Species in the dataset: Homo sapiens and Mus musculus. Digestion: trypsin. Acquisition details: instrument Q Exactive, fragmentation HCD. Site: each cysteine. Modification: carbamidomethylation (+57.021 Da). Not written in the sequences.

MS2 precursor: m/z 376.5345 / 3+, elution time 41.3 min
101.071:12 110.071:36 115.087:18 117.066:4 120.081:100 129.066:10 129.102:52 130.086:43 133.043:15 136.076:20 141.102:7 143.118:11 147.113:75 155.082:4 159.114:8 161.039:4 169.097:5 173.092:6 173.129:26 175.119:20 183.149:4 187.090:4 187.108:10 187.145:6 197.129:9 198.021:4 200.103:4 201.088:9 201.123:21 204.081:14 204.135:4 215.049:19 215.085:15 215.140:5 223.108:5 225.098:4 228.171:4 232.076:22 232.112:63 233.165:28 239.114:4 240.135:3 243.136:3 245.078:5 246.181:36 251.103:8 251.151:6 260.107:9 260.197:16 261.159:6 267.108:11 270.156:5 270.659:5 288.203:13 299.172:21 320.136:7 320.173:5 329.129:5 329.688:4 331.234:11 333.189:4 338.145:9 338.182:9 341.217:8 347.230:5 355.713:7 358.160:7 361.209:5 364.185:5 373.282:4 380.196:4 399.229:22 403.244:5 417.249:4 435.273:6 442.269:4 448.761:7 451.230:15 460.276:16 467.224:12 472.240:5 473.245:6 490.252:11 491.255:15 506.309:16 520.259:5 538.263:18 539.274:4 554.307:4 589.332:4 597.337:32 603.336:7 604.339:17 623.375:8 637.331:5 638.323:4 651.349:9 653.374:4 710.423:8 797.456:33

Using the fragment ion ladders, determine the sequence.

At charge 3+, a precursor m/z of 376.5345 gives a neutral mass of 1126.582 Da.

The y ladder begins at 19.018 (water plus a proton) and is read from the C-terminus:
y1 147.113: +128.095 = K
y2 260.197: +113.084 = L/I
y3 331.234: +71.037 = A
y4 460.276: +129.042 = E
y5 597.337: +137.061 = H
y6 710.423: +113.086 = L/I
y7 797.456: +87.033 = S
From the end of the y ladder to the whole peptide (MH+): 330.13 = a gap that this step does not resolve

What the steps support is [330.13]SLHEALK; they leave the rest open. I and L are not distinguished.

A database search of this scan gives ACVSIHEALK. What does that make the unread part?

330.13 Da is AC[Carbamidomethyl]V, whose residues add up to 330.136.
Its calculated mass is 1126.580 Da, and the precursor gives 1126.582.

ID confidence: 99%
Annotated peaks:
imm H 110.071
y1-H2O 129.102
y1-NH3 130.086
imm C(cam) 133.043
y1 147.113
a2 204.081
b2 232.076
y2 260.197
y5(2+) 299.172
HEA-H2O internal 320.136
SIH-H2O internal 320.173
y3 331.234
HEA internal 338.145
SIH internal 338.182
y6(2+) 355.713
IHE internal 380.196
y7(2+) 399.229
y4-H2O 442.269
y8(2+) 448.761
IHEA internal 451.230
y4 460.276
SIHE internal 467.224
y5 597.337
y6 710.423
y7 797.456